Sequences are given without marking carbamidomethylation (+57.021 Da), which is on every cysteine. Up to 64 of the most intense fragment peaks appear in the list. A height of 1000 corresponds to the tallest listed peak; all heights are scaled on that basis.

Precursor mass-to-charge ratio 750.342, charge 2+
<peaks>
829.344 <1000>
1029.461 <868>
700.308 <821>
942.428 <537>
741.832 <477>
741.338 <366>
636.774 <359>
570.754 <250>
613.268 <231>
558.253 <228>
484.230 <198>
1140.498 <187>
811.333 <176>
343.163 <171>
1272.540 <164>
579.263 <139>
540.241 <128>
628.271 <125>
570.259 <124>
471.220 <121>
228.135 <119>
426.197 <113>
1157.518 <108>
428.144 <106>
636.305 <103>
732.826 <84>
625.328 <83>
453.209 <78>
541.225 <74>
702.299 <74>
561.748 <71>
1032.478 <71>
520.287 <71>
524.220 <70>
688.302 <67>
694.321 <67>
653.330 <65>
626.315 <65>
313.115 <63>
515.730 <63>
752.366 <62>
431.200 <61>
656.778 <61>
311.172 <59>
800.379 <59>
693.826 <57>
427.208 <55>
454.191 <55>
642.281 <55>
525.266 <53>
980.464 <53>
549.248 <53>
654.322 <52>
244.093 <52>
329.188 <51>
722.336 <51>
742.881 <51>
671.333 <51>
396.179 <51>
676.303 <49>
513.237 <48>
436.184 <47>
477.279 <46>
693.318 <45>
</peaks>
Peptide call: GGIDQSIESEGHDR
Est. probability: 0.99
Theoretical neutral mass: 1498.6648 Da | Share of listed intensity explained: 78% | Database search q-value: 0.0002 | Measured neutral mass: 1498.669 Da | Order not shown by the fragments: H12-R14
What each peak is: 228.135 (b3+), 244.093 (DQ internal), 343.163 (b4+), 427.208 (y3+), 453.209 (b5-H2O+), 454.191 (b5-NH3+), 471.220 (b5+), 484.230 (y4+), 540.241 (b6-H2O+), 541.225 (b6-NH3+), 558.253 (b6+), 570.259 (y10-H2O++), 570.754 (y10-NH3++), 579.263 (y10++), 613.268 (y5+), 636.774 (y11++), 653.330 (b7-H2O+), 671.333 (b7+), 693.318 (y12++), 693.826 (y12++ M+1), 694.321 (y12++ M+2), 700.308 (y6+), 741.338 (prec-H2O++), 741.832 (prec-NH3++), 800.379 (b8+), 811.333 (y7-H2O+), 829.344 (y7+), 942.428 (y8+), 1029.461 (y9+), 1140.498 (y10-NH3+), 1157.518 (y10+), 1272.540 (y11+)

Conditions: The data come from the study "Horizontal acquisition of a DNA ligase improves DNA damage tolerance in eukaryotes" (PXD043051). The sample was prepared from Adineta vaga. Sample conditions: material: whole animal soluble protein extract. Digestion was done with trypsin. The measurements were made on timsTOF Pro.